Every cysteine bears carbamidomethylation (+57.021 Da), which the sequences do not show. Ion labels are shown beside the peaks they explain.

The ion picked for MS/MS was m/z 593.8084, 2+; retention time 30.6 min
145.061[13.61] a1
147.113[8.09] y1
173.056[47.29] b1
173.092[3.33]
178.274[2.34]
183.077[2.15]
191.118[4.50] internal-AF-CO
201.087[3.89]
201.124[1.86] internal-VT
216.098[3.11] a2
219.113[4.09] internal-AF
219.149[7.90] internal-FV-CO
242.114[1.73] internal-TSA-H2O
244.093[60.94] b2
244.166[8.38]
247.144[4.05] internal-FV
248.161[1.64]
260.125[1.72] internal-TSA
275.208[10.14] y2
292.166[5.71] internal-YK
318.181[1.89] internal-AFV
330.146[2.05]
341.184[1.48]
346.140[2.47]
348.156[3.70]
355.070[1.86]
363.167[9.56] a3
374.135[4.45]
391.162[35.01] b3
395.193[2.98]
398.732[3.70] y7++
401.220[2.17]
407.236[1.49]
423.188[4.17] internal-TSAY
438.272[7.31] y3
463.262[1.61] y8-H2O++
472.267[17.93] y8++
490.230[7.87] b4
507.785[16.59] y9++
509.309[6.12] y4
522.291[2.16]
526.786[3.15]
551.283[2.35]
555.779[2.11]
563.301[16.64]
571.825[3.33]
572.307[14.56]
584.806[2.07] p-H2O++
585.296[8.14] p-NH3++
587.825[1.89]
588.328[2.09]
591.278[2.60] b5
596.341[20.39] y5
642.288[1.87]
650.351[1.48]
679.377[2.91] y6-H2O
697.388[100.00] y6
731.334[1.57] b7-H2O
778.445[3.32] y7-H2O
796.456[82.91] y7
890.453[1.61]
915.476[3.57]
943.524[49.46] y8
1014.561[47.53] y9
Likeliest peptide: [Carbamyl]-EAFVTSAYKK
Match confidence: 90%
Calculated mass: 1185.6030 Da
Precursor mass error: -0.6 ppm
Bonds covered: 9 of 9
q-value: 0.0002
Precursor neutral mass: 1185.602 Da
Order not shown by the fragments: none

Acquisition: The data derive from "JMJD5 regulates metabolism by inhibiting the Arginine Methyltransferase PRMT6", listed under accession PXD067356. Organisms in this study: Homo sapiens and Mus musculus. The sample: genotype: JMJD5 wild type. Protease used: trypsin. MS2 spectra: HCD, acquired on Orbitrap Fusion Lumos.